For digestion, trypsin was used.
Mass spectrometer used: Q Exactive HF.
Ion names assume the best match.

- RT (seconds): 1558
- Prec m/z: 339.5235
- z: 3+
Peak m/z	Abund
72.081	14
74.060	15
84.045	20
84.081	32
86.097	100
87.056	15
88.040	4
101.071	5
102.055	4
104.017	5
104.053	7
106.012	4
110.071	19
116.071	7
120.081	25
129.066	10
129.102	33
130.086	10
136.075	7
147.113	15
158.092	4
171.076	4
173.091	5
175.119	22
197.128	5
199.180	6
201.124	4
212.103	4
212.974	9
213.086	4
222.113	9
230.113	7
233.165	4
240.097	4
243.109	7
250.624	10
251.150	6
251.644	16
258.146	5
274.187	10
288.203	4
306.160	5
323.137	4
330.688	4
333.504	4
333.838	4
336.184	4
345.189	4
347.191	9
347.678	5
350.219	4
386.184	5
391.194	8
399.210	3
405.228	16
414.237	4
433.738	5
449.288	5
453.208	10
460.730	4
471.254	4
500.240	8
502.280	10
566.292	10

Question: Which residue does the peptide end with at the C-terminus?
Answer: R = arginine.

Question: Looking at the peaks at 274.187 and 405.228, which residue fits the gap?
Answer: The observed gap, 131.041, agrees with the residue mass of methionine (M), 131.040.

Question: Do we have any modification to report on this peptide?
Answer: None to report.

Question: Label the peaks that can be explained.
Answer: 175.12 (y1 +R); 274.19 (y2 +V); 405.23 (y3 +M); 502.28 (y4 +P); 251.64 (y4++); 414.24 (b4); 258.15 (b5++ +T); 158.09 (y1-NH3); 72.08 (Imm-V); 74.06 (Imm-T); 84.08 (Imm-K-NH3); 86.10 (Imm-L/I); 88.04 (Imm-D); 104.05 (Imm-M)

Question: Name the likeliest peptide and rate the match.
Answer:
1) KIGDTPMVR, probability 99%

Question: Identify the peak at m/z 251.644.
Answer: mz=251.644; ion=y4++; description=the last 4 residues (PMVR), charge 2+

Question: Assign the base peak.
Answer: The ion observed at m/z 86.097 is Imm-L/I. It represents the immonium ion of leucine or isoleucine.

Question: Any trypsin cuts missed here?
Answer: The sequence shows 1: after K1.